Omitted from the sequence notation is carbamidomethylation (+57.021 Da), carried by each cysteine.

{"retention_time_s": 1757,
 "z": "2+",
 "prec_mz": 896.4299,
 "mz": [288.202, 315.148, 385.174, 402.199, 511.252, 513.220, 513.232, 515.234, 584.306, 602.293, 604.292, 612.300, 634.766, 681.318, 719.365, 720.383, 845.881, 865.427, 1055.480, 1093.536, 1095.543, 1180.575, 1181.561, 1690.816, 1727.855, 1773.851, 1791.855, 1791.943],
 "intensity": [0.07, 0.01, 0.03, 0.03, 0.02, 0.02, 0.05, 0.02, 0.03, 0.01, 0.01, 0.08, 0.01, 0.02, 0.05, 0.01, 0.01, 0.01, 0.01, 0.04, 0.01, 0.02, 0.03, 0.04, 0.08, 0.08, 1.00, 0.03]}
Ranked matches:
1. TPDAQVSGM[+15.9949]GLSGTADLR: 90%
Mods: oxidation on M9 | Elemental formula: C72H122N22O29S | Intensity explained: 79% | Cleavages seen: 7 of 17 | Source protein: TonB-dependent receptor (CCNA_01830, A0A0H3CAE7) | Species: Caulobacter vibrioides | Neutral mass: 1790.845 Da
Peaks accounted for:
  288.202 y2+
  385.174 b4+
  511.252 internal-PDAQV
  513.232 b5+
  584.306 a6+
  612.300 b6+
  681.318 b7-H2O+
  719.365 y7+
  1055.480 b11-H2O+
  1093.536 y11+
  1180.575 y12+
  1690.816 y17+
  1791.855 precursor+

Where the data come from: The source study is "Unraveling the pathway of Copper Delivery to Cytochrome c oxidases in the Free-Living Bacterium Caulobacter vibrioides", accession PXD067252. Taxon: Caulobacter vibrioides NA1000. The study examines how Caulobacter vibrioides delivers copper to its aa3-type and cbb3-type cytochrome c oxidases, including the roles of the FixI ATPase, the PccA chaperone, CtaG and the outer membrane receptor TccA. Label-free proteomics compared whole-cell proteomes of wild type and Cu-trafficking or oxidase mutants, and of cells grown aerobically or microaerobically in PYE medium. Sample details: strain: NA1000; material: whole cells. The peptides result from digestion with trypsin. The peptides were measured on timsTOF Pro.